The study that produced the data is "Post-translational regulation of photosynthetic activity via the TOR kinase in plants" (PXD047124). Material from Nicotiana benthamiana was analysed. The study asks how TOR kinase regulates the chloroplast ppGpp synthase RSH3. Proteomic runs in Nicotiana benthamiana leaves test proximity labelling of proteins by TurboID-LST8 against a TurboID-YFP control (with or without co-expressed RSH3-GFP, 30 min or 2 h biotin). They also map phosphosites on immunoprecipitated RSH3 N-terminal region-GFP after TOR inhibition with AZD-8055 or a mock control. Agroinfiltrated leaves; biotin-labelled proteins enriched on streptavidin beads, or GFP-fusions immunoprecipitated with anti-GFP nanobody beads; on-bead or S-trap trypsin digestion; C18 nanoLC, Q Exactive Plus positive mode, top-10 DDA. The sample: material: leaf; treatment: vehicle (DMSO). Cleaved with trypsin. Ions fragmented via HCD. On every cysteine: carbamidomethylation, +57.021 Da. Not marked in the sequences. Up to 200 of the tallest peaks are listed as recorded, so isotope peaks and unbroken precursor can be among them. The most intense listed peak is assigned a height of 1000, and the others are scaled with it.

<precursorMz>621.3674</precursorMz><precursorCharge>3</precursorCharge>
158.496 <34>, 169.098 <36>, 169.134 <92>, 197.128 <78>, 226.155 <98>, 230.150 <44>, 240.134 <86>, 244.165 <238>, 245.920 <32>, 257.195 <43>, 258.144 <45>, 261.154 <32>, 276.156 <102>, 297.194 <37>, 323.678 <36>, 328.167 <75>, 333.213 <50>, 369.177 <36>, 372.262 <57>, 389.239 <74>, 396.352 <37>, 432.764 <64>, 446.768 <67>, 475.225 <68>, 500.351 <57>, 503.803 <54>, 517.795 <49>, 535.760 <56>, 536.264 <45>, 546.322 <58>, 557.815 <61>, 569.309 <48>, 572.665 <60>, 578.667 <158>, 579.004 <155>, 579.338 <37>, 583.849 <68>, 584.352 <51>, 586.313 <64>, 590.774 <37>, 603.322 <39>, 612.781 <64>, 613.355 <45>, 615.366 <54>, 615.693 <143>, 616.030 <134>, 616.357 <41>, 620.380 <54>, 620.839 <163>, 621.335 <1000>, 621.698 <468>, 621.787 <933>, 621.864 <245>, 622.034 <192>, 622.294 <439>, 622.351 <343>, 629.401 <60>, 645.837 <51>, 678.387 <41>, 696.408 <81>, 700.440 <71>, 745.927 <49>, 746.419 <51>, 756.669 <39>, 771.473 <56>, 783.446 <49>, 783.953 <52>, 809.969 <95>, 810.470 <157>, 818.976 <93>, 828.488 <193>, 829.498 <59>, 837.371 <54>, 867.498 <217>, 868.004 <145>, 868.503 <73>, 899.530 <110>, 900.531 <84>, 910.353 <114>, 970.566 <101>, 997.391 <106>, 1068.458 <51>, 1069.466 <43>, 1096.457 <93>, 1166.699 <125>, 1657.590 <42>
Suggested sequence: KPAAEKAPVAAGAAEKKPK
Posterior probability: 99%
Formula: C83H144N24O24
Intensity explained: 40%
Backbone bonds with an ion: 13 of 18
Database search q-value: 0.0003
Neutral mass: 1861.080 Da
Fragment ions: y2 +PK = 244.165, y3 +K = 372.262, y4 +K = 500.351, y5 +E = 629.401, y6 +A = 700.440, y7 +A = 771.473, y8 +G = 828.488, y9 +A = 899.530, y10 +A = 970.566, y12 +PV = 1166.699, y12++ = 583.849, y16++ = 783.446, y17++ +A = 818.976, y18++ +P = 867.498, y18+++ = 578.667, b2 +KP = 226.155, b3 +A = 297.194, b7 = 696.408, b9++ +PV = 446.768, b11++ +AA = 517.795, b12++ +G = 546.322, b16++ = 745.927, b17++ +K = 809.969, y8-H2O = 810.470, b5-H2O++ = 240.134, b7-H2O = 678.387, precursor-H2O+++ = 615.366, precursor-NH3+++ = 615.693, PA internal = 169.098, PV-CO internal = 169.134, PV internal = 197.128, EK-CO internal = 230.150, KK internal = 257.195, EK internal = 258.144, PAAE internal = 369.177, y18+++ isotope = 579.004, y18+++ 2nd isotope = 579.338, y12++ isotope = 584.352, precursor-NH3+++ isotope = 616.030, y16++ isotope = 783.953, y8 isotope = 829.498, y18++ isotope = 868.004, y18++ 2nd isotope = 868.503, y9 isotope = 900.531